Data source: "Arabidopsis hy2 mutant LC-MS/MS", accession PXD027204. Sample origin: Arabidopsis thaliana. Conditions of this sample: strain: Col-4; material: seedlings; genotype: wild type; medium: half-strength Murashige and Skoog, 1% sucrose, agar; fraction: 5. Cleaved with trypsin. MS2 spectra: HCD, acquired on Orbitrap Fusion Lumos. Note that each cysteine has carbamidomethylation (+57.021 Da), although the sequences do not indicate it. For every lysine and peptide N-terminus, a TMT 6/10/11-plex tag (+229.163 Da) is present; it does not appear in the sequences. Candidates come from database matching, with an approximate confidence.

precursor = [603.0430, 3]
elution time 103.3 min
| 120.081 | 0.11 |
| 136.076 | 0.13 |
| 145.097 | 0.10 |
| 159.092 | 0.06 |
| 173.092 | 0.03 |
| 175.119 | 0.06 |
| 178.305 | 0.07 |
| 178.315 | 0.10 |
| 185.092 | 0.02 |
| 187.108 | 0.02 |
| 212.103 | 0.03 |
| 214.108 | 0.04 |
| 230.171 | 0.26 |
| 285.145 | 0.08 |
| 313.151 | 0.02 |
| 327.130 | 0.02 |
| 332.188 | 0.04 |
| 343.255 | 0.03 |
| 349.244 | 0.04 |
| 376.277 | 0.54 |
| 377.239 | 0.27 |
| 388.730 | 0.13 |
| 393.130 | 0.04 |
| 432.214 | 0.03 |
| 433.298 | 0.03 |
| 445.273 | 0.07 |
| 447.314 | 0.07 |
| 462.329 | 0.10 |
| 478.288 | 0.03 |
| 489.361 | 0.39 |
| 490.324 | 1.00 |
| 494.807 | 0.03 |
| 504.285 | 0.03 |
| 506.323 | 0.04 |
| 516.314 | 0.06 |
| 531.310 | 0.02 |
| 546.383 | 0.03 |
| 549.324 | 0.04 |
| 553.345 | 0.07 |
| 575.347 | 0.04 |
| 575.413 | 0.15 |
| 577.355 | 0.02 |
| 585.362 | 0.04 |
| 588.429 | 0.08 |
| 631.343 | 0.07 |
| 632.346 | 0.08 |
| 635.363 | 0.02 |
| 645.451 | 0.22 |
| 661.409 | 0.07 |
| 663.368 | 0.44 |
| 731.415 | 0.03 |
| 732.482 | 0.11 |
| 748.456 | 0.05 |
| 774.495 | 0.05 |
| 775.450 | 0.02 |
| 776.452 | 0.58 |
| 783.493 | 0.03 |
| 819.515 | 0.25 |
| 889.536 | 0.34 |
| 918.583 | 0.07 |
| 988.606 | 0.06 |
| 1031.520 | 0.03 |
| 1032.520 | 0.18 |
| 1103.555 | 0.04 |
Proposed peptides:
1. TFANLLVSSGVIK - 0.50
2. TFANLLVSSGVLK - 0.50
The I/L forms fit the peaks equally well.
Measured neutral mass: 1806.107 Da
Ions assigned, assuming the first: Imm-F at 120.081 | int. VS at 187.108 | tag ion at 230.171 | y1 at 376.277 | b2 at 478.288 | y2 at 489.361 | b3-H2O at 531.310 | b3 at 549.324 | y3 at 588.429 | y4 at 645.451 | b4 at 663.368 | y5 at 732.482 | a5 at 748.456 | b5 at 776.452 | y6 at 819.515 | b6 at 889.536 | y7 at 918.583 | b7 at 988.606